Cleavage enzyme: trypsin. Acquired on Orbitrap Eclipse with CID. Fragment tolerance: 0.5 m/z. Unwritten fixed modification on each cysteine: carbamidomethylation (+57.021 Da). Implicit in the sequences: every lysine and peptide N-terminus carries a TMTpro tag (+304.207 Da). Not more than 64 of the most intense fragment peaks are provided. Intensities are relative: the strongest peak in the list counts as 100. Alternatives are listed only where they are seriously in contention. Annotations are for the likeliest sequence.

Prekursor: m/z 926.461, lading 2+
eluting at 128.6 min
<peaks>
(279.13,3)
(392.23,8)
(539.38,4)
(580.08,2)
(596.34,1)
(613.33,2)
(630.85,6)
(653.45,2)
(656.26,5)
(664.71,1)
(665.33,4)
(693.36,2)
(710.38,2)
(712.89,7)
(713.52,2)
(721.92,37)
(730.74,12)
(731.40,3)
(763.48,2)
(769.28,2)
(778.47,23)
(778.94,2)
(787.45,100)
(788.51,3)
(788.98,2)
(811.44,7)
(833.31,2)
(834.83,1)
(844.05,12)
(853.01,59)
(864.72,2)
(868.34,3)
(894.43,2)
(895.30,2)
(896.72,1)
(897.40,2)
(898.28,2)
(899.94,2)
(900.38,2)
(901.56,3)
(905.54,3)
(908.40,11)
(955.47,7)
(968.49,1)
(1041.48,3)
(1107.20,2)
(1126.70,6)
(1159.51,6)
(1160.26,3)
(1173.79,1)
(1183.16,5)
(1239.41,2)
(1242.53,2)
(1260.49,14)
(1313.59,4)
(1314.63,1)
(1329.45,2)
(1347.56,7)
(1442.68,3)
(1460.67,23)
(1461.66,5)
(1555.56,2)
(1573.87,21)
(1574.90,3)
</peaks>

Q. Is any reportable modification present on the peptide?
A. No reportable modification.

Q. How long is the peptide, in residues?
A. 16 amino acid residues.

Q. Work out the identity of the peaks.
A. 279.13: y2; 693.36: y6; 1041.48: y10; 1313.59: y14; 539.38: b2; 596.34: b3; 710.38: b5; 811.44: b6; 868.34: b7; 955.47: b8; 1159.51: b10; 1260.49: b11; 1347.56: b12; 1573.87: b14; 1242.53: b11-H2O; 392.23: b1 or y3; 1460.67: y15 or b13; 1314.63: y14 iso1; 1574.90: b14 iso1

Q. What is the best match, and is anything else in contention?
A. SFGGGTGSGFTSLLME
Estimated confidence: 0.98
Not ruled out: none